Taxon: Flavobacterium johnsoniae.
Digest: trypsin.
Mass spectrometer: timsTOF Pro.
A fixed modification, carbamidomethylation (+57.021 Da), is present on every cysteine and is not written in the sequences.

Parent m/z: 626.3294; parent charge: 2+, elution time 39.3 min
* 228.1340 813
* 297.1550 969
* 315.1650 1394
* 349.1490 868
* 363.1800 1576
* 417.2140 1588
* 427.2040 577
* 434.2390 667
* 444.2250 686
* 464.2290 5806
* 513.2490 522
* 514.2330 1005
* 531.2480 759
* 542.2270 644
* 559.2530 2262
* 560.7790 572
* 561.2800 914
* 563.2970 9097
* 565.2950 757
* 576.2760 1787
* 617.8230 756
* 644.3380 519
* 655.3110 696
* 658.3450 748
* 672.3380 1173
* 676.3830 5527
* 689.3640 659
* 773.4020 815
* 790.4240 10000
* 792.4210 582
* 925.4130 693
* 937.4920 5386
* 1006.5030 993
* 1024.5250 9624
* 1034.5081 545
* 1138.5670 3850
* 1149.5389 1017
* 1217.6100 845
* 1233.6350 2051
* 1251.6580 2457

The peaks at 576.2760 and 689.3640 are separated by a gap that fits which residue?
Here the gap is 113.0880, a match for leucine or isoleucine (L/I) with its residue mass of 113.0841.

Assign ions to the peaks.
y3 363.1800, y4 464.2290, y5 563.2970, y6 676.3830, y7 790.4240, y8 937.4920, y9 1024.5250, y10 1138.5670, b2 228.1340, b3 315.1650, b5 576.2760, b6 689.3640, y7-NH3 773.4020, y10-H2O^2 560.7790, b3-H2O 297.1550, b4-H2O 444.2250, b5-NH3 559.2530, b6-NH3 672.3380, p 1251.6580, internal NSF 349.1490

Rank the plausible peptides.
INSFNLVTGMR, 0.99

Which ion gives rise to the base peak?
m/z 790.4240 is due to y7, that is, the last 7 residues (NLVTGMR), charge 1+.

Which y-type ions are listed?
y3, y4, y5, y6, y7, y8, y9 and y10.